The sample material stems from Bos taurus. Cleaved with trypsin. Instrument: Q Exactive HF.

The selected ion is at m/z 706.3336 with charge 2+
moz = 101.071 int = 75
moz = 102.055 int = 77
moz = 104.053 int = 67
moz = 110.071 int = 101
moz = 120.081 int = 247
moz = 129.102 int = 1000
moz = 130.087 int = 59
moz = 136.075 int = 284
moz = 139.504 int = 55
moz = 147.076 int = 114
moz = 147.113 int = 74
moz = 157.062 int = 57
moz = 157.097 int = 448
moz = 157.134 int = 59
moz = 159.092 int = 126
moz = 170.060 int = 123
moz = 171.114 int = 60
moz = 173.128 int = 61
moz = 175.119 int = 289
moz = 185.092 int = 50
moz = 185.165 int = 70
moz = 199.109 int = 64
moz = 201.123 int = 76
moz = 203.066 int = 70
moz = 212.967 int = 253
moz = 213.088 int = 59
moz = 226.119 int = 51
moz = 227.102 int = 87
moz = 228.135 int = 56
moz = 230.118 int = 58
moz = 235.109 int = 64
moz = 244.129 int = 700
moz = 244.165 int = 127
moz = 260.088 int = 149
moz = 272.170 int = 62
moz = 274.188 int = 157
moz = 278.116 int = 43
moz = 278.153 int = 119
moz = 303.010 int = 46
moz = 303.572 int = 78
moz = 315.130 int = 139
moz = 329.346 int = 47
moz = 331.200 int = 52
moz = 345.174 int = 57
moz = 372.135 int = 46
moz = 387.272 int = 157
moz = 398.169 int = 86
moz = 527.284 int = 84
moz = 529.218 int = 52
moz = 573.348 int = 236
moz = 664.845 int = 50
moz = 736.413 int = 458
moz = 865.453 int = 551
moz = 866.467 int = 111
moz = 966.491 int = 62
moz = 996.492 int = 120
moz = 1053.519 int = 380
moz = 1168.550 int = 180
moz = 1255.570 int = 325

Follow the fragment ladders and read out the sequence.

The neutral mass is 1410.653 Da for the 2+ precursor at m/z 706.3336.

Start at 19.018 (water plus a proton) and follow the y series from the C-terminus:
y1 175.119: +156.101 = R
y2 274.188: +99.069 = V
y3 387.272: +113.084 = L/I
y4 573.348: +186.076 = W
y5 736.413: +163.065 = Y
y6 865.453: +129.040 = E
y7 996.492: +131.039 = M
y8 1053.519: +57.027 = G
y9 1168.550: +115.031 = D
y10 1255.570: +87.020 = S
What remains between the final y ion and the whole peptide (MH+)? 156.09 = perhaps R, or G + V (order unknown)

From a start of one proton (1.007), the b ions read from the N-terminal end:
b(n) 157.097: +156.090 = perhaps R, or G + V (order unknown)
b(n) 244.129: +87.032 = S

Combined: (156.090 Da)SDGMEYWLVR. These steps give only the mass of each gap. I and L are not distinguished.

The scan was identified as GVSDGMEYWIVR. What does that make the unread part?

GV weighs 156.090, for the gap of 156.090.
Whole peptide: calculated 1410.660 Da, measured 1410.653.

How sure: confident, 99%
Ions assigned: 129.102 is a2 | 244.129 is b3 | 865.453 is y6 | 736.413 is y5 | 157.097 is b2 | 1053.519 is y8 | 1255.570 is y10 | 175.119 is y1 | 136.075 is immonium Y | 573.348 is y4 | 1168.550 is y9 | 387.272 is y3 | 274.188 is y2 | 260.088 is internal SDG | 159.092 is immonium W | 996.492 is y7 | 398.169 is b5-H2O | 102.055 is immonium E | 203.066 is internal SD | 104.053 is immonium M | 226.119 is b3-H2O